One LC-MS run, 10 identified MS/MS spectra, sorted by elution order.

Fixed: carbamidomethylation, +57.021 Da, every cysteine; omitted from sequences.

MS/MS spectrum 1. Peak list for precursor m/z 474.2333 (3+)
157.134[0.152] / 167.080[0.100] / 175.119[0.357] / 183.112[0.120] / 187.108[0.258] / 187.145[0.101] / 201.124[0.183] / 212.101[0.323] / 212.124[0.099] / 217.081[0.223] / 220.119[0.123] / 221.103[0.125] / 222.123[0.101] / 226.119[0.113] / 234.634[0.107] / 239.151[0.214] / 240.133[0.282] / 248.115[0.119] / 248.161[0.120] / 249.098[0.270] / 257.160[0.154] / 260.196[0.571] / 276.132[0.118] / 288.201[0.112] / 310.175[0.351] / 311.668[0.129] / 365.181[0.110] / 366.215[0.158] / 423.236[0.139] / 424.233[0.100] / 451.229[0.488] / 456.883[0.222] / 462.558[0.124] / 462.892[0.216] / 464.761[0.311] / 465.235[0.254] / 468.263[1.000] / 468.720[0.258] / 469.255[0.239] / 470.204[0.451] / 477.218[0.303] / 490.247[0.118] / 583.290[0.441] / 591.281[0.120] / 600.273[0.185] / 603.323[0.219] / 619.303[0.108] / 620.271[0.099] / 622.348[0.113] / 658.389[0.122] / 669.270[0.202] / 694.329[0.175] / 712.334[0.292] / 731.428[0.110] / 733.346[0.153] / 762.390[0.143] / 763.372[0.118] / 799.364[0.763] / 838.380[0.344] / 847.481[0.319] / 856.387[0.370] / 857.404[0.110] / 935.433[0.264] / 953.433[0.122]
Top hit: KQPNPGSELCYK - firm
Elemental formula: C61H97N17O20S
Theoretical neutral mass: 1419.6816 Da
Intensity explained: 48%
Backbone bonds with an ion: 8 of 11
Taxon: Cricetulus griseus
Neutral mass: 1419.678 Da
Stretches of unproven order: K1-Q2, P3-N4, Y11-K12
What each peak is:
212.10 int PN
217.08 int SE
226.12 b4-NH3++
234.63 b4++
239.15 b2-H2O
240.13 b2-NH3
257.16 b2
310.18 y2
311.67 b6++
451.23 b4-NH3
468.26 b4
470.20 y3
477.22 y8++
583.29 y4
694.33 y5-H2O
712.33 y5
799.36 y6
838.38 y7-H2O
856.39 y7
935.43 y8-H2O
953.43 y8

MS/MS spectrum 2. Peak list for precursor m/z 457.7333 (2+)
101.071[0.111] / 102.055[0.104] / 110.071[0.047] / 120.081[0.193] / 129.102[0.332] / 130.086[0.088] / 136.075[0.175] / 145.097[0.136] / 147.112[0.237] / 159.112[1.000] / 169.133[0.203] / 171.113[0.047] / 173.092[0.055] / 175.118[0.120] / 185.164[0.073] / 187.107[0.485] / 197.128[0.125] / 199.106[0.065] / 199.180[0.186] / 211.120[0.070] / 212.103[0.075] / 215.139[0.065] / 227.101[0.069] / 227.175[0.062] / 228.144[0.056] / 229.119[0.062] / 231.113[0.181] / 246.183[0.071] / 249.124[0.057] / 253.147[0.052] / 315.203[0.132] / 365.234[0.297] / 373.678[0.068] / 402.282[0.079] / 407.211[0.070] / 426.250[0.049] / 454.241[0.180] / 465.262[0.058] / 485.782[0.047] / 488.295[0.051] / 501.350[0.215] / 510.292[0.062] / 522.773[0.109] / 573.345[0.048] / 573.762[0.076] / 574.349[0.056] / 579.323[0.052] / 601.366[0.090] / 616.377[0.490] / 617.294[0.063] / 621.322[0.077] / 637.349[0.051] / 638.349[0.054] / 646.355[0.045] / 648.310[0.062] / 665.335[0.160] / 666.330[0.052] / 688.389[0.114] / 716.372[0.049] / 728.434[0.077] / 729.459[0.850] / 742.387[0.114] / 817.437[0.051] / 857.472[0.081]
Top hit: EFQTYVK - good
Elemental formula: C43H63N9O13
Theoretical neutral mass: 913.4545 Da
Intensity explained: 18%
Backbone bonds with an ion: 4 of 6
Taxon: Cricetulus griseus
Neutral mass: 913.452 Da
Stretches of unproven order: E1-F2, T4-Y5
What each peak is:
101.07 Imm-Q
102.06 a1
120.08 Imm-F
129.10 y1-H2O
130.09 y1-NH3
136.08 Imm-Y
147.11 y1
246.18 y2
249.12 a2
510.29 y4
621.32 y5-NH3
638.35 y5

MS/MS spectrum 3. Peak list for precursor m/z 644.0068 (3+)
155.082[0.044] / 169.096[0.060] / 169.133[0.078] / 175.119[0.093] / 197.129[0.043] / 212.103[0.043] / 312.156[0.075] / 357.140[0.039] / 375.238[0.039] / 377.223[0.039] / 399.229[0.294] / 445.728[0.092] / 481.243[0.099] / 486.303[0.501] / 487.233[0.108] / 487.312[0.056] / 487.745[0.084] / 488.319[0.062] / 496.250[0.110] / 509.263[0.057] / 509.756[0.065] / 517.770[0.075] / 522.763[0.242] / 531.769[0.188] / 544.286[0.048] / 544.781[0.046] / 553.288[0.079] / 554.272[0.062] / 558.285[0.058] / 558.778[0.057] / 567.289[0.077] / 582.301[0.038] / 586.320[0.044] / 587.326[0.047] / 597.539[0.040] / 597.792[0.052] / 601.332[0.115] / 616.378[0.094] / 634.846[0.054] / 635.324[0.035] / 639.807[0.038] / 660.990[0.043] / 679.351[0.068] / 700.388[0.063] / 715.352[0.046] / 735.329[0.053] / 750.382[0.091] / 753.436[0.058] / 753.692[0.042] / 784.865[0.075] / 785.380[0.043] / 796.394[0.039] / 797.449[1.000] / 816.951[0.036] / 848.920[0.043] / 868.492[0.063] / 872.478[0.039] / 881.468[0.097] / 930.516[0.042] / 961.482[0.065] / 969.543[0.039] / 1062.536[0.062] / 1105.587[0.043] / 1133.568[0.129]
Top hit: APEQRPAPNTAPVDPTLR - firm
Elemental formula: C83H136N26O27
Theoretical neutral mass: 1929.0068 Da
Intensity explained: 65%
Backbone bonds with an ion: 12 of 17
Taxon: Cricetulus griseus
Neutral mass: 1928.999 Da
Stretches of unproven order: A1-P2, Q4-R5, P8-N9, P15-L17
What each peak is:
169.10 b2
169.13 int PV-CO
175.12 y1
197.13 int PV
212.10 int PN
312.16 int PVD
399.23 y7++
481.24 b9++
486.30 y4
522.76 b10-H2O++
531.77 b10++
558.29 b11-H2O++
558.78 b11-NH3++
567.29 b11++
582.30 b5
601.33 y5
679.35 b6
700.39 y6
750.38 b7
797.45 y7
816.95 y15++
868.49 y8
872.48 y16-H2O++
881.47 y16++
961.48 b9
969.54 y9
1062.54 b10
1133.57 b11

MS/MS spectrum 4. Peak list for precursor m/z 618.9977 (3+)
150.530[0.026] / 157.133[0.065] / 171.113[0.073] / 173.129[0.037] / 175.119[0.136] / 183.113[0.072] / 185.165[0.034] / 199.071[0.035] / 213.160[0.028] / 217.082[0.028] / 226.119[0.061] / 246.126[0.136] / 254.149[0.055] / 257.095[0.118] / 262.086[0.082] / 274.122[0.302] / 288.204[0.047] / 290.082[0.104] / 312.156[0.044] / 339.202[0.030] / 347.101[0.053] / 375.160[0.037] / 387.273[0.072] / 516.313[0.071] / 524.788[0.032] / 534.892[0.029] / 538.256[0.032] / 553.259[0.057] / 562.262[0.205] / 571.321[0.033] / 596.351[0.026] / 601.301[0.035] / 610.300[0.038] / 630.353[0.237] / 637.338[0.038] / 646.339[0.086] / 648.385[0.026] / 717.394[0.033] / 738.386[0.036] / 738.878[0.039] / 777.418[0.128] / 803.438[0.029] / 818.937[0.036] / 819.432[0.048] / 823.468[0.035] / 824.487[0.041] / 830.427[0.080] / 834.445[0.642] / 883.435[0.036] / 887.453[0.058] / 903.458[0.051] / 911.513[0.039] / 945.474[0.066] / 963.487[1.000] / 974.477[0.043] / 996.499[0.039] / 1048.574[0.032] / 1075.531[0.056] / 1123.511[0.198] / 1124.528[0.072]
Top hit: VATVPQLATSGPSPTDVSK - good
Elemental formula: C80H135N21O29
Theoretical neutral mass: 1853.9735 Da
Intensity explained: 9%
Backbone bonds with an ion: 7 of 18
Neutral mass: 1853.971 Da
Stretches of unproven order: V1-A2, T3-Q6, L7-A8, P12-S13, P14-K19
What each peak is:
171.11 b2
254.15 b3-H2O
538.26 y11++
596.35 b6
646.34 y6
830.43 y8
887.45 y9
974.48 y10
1075.53 y11
Likely interfering peptide: LCEGFNEVLR, 2+, precursor 618.80. Ions: y1 175.12, b2 274.12, y2 288.20, y3 387.27, y4 516.31, y7 834.45, y8 963.49

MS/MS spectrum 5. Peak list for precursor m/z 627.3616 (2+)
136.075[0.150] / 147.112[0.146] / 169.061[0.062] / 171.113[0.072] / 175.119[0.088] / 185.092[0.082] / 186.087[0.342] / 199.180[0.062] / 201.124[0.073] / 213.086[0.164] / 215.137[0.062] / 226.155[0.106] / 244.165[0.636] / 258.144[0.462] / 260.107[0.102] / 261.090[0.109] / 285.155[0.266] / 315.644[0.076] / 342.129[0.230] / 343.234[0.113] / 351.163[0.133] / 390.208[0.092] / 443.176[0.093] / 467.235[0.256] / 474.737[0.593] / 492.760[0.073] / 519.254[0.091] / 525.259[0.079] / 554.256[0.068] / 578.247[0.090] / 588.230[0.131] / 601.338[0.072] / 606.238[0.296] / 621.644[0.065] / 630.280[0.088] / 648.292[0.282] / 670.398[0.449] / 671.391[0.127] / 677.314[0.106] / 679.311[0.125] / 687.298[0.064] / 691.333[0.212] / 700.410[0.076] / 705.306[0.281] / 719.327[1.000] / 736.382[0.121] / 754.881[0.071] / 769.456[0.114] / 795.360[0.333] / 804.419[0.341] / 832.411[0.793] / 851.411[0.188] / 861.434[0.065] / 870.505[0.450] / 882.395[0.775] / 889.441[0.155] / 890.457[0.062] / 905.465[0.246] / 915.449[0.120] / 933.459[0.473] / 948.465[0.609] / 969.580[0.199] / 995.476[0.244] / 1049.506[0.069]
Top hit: ANVVTVPTSLPR - good
Elemental formula: C55H96N16O17
Theoretical neutral mass: 1252.7139 Da
Intensity explained: 11%
Backbone bonds with an ion: 5 of 11
Neutral mass: 1252.709 Da
Stretches of unproven order: A1-N2, V6-P11
What each peak is:
169.06 b2-NH3
175.12 y1
186.09 b2
285.16 b3
769.46 y7
870.51 y8
969.58 y9

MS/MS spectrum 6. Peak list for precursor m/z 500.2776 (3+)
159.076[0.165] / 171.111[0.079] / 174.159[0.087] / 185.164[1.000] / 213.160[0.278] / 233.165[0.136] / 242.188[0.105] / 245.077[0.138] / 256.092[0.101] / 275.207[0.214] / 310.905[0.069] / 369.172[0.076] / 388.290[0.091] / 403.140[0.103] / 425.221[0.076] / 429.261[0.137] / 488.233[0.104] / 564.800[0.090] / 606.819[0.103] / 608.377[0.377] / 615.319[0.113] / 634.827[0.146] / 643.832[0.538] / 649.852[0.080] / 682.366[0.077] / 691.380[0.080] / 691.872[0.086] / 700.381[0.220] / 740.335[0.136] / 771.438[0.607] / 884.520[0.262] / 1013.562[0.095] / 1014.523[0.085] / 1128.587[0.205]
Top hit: VLGTDELYGYLKK - firm
Elemental formula: C70H111N15O21
Theoretical neutral mass: 1497.8079 Da
Intensity explained: 75%
Backbone bonds with an ion: 10 of 12
Neutral mass: 1497.811 Da
Stretches of unproven order: G9-Y10
What each peak is:
159.08 int GT
171.11 int LG
185.16 a2
213.16 b2
242.19 a3
245.08 int DE
275.21 y2
388.29 y3
564.80 y9++
608.38 y5
615.32 y10++
634.83 y11-H2O++
643.83 y11++
700.38 y12++
771.44 y6
884.52 y7
1013.56 y8
1128.59 y9

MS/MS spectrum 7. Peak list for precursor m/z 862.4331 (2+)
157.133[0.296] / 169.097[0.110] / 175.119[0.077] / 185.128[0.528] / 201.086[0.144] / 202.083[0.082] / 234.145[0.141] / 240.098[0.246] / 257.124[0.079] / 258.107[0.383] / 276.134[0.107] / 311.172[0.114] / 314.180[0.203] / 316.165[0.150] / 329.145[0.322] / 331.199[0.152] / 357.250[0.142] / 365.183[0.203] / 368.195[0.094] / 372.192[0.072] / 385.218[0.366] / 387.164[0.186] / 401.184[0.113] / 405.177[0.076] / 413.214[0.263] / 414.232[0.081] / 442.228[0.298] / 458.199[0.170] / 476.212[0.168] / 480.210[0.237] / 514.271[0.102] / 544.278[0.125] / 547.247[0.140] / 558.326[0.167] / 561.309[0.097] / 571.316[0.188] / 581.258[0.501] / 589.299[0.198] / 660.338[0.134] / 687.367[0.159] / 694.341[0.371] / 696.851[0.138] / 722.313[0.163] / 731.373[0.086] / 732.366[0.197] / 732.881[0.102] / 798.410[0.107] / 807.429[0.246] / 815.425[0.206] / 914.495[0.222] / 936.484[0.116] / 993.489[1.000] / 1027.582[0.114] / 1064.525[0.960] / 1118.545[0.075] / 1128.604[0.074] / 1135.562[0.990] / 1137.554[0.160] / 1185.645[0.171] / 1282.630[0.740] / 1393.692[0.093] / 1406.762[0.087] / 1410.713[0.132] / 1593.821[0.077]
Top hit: LAEQFAAGEIITDMSK - firm
Elemental formula: C75H122N18O26S
Theoretical neutral mass: 1722.8498 Da
Intensity explained: 62%
Backbone bonds with an ion: 11 of 15
Taxon: Cricetulus griseus
Neutral mass: 1722.852 Da
Stretches of unproven order: L1-A2, E3-Q4, G8-E9, S15-K16
What each peak is:
157.13 a2
185.13 b2
201.09 int AE
234.15 y2
240.10 int EQ-H2O
258.11 int EQ
276.13 int QF
329.15 int AEQ
365.18 y3
387.16 int EQF-H2O
405.18 int EQF
414.23 a4
442.23 b4
476.21 int AEQF
480.21 y4
581.26 y5
589.30 b5
660.34 b6
694.34 y6
731.37 b7
807.43 y7
993.49 y9
1064.53 y10
1118.55 y11-NH3
1135.56 y11
1282.63 y12
Likely interfering peptide: AGGAGVPAFYTSTGYGTLVQEGGSPIK, 3+, precursor 862.43. Ions: b4 257.12, y3 357.25, b6 413.21, y6 558.33, y7 687.37, y8 815.43, y9 914.50, y12 1185.65

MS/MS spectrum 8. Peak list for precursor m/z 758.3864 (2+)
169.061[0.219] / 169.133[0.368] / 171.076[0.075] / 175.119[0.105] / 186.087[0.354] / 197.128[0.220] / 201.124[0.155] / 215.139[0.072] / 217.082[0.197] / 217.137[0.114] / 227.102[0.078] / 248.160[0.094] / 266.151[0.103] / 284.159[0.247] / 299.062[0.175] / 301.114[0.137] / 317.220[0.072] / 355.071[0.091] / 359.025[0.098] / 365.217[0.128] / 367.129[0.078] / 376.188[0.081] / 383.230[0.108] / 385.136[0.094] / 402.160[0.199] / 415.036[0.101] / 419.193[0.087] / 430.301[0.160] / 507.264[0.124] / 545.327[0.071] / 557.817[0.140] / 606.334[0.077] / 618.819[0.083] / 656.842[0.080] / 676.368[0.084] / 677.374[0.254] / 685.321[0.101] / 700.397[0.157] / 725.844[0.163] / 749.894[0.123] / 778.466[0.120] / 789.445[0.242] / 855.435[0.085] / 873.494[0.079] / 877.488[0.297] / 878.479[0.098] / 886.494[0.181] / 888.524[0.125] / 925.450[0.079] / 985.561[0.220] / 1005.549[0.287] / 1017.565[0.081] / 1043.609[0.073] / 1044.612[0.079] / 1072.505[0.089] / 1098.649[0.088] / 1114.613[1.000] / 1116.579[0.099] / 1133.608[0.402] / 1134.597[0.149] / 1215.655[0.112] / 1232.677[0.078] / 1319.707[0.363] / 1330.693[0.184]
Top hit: GQDTPEVLMDIGLK - firm
Elemental formula: C65H110N16O23S
Theoretical neutral mass: 1514.7650 Da
Intensity explained: 34%
Backbone bonds with an ion: 10 of 13
Neutral mass: 1514.758 Da
Stretches of unproven order: G1-Q2, G12-K14
What each peak is:
169.06 b2-NH3
186.09 b2
301.11 b3
317.22 y3
385.14 b4-NH3
402.16 b4
430.30 y4
545.33 y5
557.82 y10++
656.84 y12-H2O++
676.37 y6
685.32 int PEVLMD
789.45 y7
888.52 y8
1017.57 y9
1114.61 y10
1215.66 y11
1330.69 y12

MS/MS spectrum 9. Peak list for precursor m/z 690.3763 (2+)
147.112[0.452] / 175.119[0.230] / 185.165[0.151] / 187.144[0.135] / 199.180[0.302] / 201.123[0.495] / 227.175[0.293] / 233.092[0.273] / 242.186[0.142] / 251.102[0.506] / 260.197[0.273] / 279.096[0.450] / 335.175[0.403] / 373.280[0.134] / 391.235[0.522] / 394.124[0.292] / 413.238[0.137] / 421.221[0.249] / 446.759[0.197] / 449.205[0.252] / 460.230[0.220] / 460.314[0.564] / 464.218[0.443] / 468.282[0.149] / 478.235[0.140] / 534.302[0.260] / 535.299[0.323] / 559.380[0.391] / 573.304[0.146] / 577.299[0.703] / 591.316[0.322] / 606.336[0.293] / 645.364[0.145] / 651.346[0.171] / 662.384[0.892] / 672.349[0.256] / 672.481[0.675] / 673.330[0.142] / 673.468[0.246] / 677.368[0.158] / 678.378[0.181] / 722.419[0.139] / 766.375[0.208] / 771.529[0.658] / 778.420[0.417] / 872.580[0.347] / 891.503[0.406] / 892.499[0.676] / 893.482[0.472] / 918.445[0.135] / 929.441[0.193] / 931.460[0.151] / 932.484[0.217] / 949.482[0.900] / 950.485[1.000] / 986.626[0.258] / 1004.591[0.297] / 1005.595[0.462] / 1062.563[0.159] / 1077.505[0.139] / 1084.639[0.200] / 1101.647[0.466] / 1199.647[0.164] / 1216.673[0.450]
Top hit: YDDNTVLVSLLK - good
Elemental formula: C62H102N14O21
Theoretical neutral mass: 1378.7344 Da
Intensity explained: 26%
Backbone bonds with an ion: 10 of 11
Taxon: Cricetulus griseus
Neutral mass: 1378.738 Da
Stretches of unproven order: V6-L7
What each peak is:
147.11 y1
242.19 y2-H2O
251.10 a2
260.20 y2
279.10 b2
373.28 y3
394.12 b3
460.31 y4
559.38 y5
771.53 y7
872.58 y8
986.63 y9
1101.65 y10
1199.65 y11-NH3
1216.67 y11

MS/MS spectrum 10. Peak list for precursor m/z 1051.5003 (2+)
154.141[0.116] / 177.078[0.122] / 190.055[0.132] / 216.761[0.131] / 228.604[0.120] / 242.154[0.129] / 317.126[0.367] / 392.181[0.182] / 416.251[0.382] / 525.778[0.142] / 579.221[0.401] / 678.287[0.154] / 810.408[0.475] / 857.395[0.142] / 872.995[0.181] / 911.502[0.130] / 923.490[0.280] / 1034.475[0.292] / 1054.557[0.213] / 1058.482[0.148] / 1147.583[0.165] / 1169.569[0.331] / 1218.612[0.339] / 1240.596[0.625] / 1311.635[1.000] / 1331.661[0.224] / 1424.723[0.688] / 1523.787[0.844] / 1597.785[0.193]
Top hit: FDCGVVIAADMLGSYGSLAR - good
Elemental formula: C91H144N24O29S2
Theoretical neutral mass: 2100.9972 Da
Intensity explained: 60%
Backbone bonds with an ion: 7 of 19
Taxon: Cricetulus griseus
Neutral mass: 2100.986 Da
Stretches of unproven order: F1-V5, D10-M11, G13-R20
What each peak is:
317.13 int CGV
579.22 b5
678.29 b6
810.41 y8
923.49 y9
1169.57 y11
1240.60 y12
1311.64 y13
1424.72 y14
1523.79 y15

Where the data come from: Species sampled: Cricetulus griseus. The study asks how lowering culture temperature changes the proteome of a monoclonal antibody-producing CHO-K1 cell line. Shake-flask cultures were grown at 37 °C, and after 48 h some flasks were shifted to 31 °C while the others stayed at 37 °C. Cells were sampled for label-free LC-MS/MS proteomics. The sample: strain: CHO-K1 (monoclonal antibody producing); material: cells; medium: SFM-II; treatment: 37 °C (no shift). Proteins were proteolysed with trypsin. Note that the data were acquired on Orbitrap Eclipse with HCD fragmentation.